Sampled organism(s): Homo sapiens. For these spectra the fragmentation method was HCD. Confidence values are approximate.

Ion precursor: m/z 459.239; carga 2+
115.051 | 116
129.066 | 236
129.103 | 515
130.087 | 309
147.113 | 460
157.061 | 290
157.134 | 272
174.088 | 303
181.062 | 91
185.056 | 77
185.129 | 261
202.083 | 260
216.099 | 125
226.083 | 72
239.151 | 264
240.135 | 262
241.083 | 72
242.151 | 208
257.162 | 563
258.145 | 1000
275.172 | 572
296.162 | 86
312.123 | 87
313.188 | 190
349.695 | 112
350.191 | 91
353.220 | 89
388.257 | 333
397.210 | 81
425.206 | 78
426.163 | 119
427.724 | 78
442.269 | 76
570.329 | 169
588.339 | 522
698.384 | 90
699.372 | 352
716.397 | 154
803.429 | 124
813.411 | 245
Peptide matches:
- NSQEALQK - high
Chemical formula: C37H64N12O15
Explained intensity: 76%
Source protein: Putative hydrolase DDAH2 (DDAH2, O95865)
Protein's organism: Homo sapiens
Order taken from the database: E4-A5
Identified fragments:
115.051 | 116 [n/a]
129.066 | 236 [n/a]
129.103 | 515 [y1-H2O]
130.087 | 309 [y1-NH3]
147.113 | 460 [y1]
157.061 | 290 [n/a]
157.134 | 272 [internal AL-CO]
174.088 | 303 [a2]
181.062 | 91 [n/a]
185.056 | 77 [b2-NH3]
185.129 | 261 [internal AL]
202.083 | 260 [b2]
216.099 | 125 [internal SQ]
226.083 | 72 [n/a]
239.151 | 264 [n/a]
240.135 | 262 [n/a]
241.083 | 72 [n/a]
242.151 | 208 [internal LQ]
257.162 | 563 [y2-H2O]
258.145 | 1000 [y2-NH3]
275.172 | 572 [y2]
296.162 | 86 [n/a]
312.123 | 87 [n/a]
313.188 | 190 [internal ALQ]
349.695 | 112 [y6-H2O^2]
350.191 | 91 [y6-NH3^2]
353.220 | 89 [n/a]
388.257 | 333 [y3]
397.210 | 81 [n/a]
425.206 | 78 [n/a]
426.163 | 119 [n/a]
427.724 | 78 [n/a]
442.269 | 76 [y4-NH3]
570.329 | 169 [y5-H2O]
588.339 | 522 [y5]
698.384 | 90 [y6-H2O]
699.372 | 352 [y6-NH3]
716.397 | 154 [y6]
803.429 | 124 [y7]
813.411 | 245 [n/a]